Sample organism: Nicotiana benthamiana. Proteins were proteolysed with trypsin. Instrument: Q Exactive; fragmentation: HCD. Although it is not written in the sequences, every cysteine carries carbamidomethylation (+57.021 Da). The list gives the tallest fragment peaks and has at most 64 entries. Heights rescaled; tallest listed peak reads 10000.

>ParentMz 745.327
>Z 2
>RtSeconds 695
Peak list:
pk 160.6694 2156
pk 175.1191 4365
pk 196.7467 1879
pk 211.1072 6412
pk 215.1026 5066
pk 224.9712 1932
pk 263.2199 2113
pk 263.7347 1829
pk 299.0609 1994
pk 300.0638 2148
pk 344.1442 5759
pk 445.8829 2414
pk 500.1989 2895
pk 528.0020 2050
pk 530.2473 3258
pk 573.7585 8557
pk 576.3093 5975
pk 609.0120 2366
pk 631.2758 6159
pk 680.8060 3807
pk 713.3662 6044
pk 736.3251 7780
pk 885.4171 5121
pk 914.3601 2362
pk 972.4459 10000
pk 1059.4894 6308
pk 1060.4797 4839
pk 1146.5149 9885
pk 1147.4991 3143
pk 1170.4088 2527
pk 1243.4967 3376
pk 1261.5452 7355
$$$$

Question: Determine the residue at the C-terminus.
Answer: It is arginine (R).

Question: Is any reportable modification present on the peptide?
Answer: Yes, it carries acetylation on the N-terminus.

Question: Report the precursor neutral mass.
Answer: The neutral mass is 1488.639 Da, from (m/z − 1.00728) × 2.

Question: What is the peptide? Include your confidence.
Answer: [Acetyl]-SVDSSSGDHSSNIR, 0.99

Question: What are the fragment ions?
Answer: 972.4459 is y9; 1146.5149 is y11; 573.7585 is y11^2; 736.3251 is p-H2O^2; 1261.5452 is y12; 211.1072 is b2-H2O; 1059.4894 is y10; 631.2758 is y12^2; 713.3662 is y6; 576.3093 is y5; 344.1442 is b3; 885.4171 is y8; 215.1026 is int. VD; 175.1191 is y1; 680.8060 is y13^2; 530.2473 is y10^2; 500.1989 is b5-H2O; 914.3601 is b9

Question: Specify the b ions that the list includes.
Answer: b3 and b9.